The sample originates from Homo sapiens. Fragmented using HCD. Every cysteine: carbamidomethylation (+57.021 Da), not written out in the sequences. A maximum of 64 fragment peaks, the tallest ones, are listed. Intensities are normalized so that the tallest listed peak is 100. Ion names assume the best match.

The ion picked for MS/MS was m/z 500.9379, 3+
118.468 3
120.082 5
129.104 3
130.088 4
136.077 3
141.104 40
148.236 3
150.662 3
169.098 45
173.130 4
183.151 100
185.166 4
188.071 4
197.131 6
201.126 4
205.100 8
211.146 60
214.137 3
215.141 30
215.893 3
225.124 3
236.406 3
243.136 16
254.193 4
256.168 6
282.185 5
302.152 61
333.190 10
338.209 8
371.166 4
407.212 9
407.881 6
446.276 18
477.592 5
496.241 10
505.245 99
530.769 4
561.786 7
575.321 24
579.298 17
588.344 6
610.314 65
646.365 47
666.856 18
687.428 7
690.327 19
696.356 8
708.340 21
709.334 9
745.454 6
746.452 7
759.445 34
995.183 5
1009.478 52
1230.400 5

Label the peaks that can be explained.
a2 = 141.10, b2 = 169.10, internal PL-CO = 183.15, y1 = 205.10, internal PL = 211.15, b3 = 282.19, y2 = 302.15, y10+++ = 407.21, y8-H2O++ = 496.24, y8++ = 505.25, y9++ = 561.79, y10++ = 610.31, y11++ = 666.86, y5 = 696.36, internal PTDHKE = 708.34, y8 = 1009.48

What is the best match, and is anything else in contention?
{"APLPLPTDHKEPW": 0.99}